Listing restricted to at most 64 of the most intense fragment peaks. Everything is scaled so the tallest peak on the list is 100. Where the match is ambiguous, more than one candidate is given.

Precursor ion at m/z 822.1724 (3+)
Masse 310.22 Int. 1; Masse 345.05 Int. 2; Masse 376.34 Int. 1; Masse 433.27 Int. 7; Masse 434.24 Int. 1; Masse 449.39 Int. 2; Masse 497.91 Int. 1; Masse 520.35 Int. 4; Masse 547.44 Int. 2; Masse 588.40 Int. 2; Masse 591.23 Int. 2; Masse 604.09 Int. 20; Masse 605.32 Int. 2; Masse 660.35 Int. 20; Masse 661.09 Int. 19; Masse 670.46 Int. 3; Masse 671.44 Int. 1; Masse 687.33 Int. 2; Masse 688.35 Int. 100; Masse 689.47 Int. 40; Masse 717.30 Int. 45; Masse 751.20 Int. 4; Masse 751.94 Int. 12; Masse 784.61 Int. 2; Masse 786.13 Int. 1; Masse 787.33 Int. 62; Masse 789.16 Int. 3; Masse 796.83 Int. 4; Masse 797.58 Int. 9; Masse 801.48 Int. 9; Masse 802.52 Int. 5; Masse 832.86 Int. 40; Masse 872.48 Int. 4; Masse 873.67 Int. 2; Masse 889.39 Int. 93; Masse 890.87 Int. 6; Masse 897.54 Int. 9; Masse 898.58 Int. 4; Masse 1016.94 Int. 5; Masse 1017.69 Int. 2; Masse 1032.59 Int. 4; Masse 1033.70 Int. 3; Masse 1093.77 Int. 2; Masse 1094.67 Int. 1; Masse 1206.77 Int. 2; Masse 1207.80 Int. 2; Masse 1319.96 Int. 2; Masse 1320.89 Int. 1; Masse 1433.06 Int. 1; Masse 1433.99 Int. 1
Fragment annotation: y2 +GK(tmt) 433.27, y3 +S 520.35, y5 +PA 688.35, y6 +L 801.48, y7 +A 872.48, y8 +C(cam) 1032.59, y15++ 890.87, b6 897.54, b8++ +PV 547.44, b9 +I 1206.77, b9++ 604.09, b10++ +L 660.35, b11++ +L 717.30, b12++ +C(cam) 796.83, b13++ +A 832.86, b14++ +L 889.39, y5-H2O 670.46, y2 isotope 434.24, y5-H2O isotope 671.44, y5 isotope 689.47, y6 isotope 802.52, y7 isotope 873.67, b6 isotope 898.58, y8 isotope 1033.70, b9 isotope 1207.80
Putative peptide: (ac)-STK(tmt)PVIPVILLC(cam)ALPASGK(tmt) [99%]
Formula: C108[13C]8H200N24[15N]2O29S
Theoretical neutral mass: 2463.4904 Da
Matched intensity: 75%
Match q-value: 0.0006
Measured neutral mass: 2463.495 Da

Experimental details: Derived from Paratrimastix pyriformis. The sample: material: cells; tmt channels: differential centrifugation subcellular fractions (LOPIT). Digestion protease: trypsin. Run on Orbitrap Fusion, fragmented with CID. Expect fragment mass errors of up to 0.5 m/z.